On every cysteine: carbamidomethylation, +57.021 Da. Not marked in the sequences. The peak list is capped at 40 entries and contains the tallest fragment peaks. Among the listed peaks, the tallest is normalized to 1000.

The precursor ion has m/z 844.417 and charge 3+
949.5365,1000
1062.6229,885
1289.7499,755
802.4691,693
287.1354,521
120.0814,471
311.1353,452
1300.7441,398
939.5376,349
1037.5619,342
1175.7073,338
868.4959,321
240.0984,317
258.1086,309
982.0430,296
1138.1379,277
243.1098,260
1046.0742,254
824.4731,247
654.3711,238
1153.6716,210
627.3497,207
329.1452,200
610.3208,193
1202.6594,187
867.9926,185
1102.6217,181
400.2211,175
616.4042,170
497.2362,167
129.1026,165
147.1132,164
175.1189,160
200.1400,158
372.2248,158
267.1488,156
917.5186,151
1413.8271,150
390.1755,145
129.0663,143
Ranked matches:
1. NQFVM(+15.99)DLDNVHSMLEIGQVGLR (55%)
Measured neutral mass: 2530.229 Da
Fragment assignments:
120.0814	F immonium
243.1098	b2
1202.6594	y11
175.1189	y1
390.1755	b3
Apparently also in the isolation window: TANINLLFGEGSVILK, charge 2, m/z 844.98; its peaks: y1 147.1132, b3 287.1354, b4 400.2211, y6 616.4042, b6 627.3497, y8 802.4691, y9 949.5365, y10 1062.6229, y11 1175.7073, y12 1289.7499

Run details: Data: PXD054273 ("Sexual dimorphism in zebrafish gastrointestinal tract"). The sample derives from Danio rerio. The sample: material: gastrointestinal tract. The digestion used trypsin. Fragmentation: HCD; instrument: Q Exactive HF.